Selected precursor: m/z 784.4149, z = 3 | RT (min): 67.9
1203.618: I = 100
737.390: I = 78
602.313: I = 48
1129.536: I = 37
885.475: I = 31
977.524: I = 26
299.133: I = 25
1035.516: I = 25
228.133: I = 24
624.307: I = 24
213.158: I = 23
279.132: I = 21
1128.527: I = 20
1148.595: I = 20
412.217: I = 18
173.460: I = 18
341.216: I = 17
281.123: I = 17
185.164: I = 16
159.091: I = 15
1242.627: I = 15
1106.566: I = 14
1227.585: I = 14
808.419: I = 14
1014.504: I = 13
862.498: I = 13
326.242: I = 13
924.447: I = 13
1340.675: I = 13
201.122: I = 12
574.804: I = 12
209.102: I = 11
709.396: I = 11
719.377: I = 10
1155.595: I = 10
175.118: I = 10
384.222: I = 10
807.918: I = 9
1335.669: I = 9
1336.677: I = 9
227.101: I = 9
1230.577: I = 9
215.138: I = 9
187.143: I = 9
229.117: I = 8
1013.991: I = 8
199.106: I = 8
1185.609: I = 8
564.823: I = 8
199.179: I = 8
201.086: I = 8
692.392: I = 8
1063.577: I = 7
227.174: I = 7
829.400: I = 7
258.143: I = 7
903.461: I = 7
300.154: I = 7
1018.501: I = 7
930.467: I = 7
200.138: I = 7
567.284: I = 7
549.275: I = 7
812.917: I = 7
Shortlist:
- AHASTVGIPSNLPEN(deam)GLGFLVEK, fairly confident, 90%
Mods: deamidation on N15; Monoisotopic mass: 2350.2169 Da; Bond coverage: 10 of 22; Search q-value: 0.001; Precursor neutral mass: 2350.223 Da
Matched peaks:
  1203.618 y11
  737.390 b8
  602.313 y11++
  977.524 y9
  299.133 internal PSN
  1035.516 b11
  228.133 internal NL
  624.307 b7
  213.158 internal LV
  1148.595 b12
  412.217 internal IPSN
  281.123 internal PSN-H2O
  185.164 internal LV-CO
  1106.566 y10
  808.419 y15++ isotope
  862.498 y8
  201.122 internal TV
  574.804 b12++
  209.102 b2
  709.396 a8
  719.377 b8-H2O
  807.918 y15++
  227.101 internal PE
  229.117 internal VE
  199.106 internal PE-CO
  1185.609 y11-H2O
  692.392 y6
  258.143 y2-H2O
  903.461 b10-H2O
  200.138 internal NL-CO
  567.284 b6
  549.275 b6-H2O

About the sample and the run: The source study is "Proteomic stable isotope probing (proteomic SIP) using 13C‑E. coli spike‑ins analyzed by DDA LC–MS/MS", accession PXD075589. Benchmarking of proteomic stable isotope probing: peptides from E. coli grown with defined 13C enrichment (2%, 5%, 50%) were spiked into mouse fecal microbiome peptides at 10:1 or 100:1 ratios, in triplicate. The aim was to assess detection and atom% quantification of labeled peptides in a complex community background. Fecal and culture pellets lysed in SDS/DTT with sonication, TCA/acetone precipitation, urea resolubilisation, iodoacetamide alkylation, FASP trypsin digestion, desalting; spike-in mixes analysed by nanoLC-MS/MS (XSelect CSH C18) on Orbitrap Fusion in DDA mode. The sample: organism: mouse gut microbiome with Escherichia coli spike-in; material: feces peptides spiked with E. coli peptides; treatment: 13C-labeled E. coli peptide spike-in; dose: 50 atom% 13C. Digestion was done with trypsin. Fragmentation was carried out by HCD, with Orbitrap Fusion as the instrument.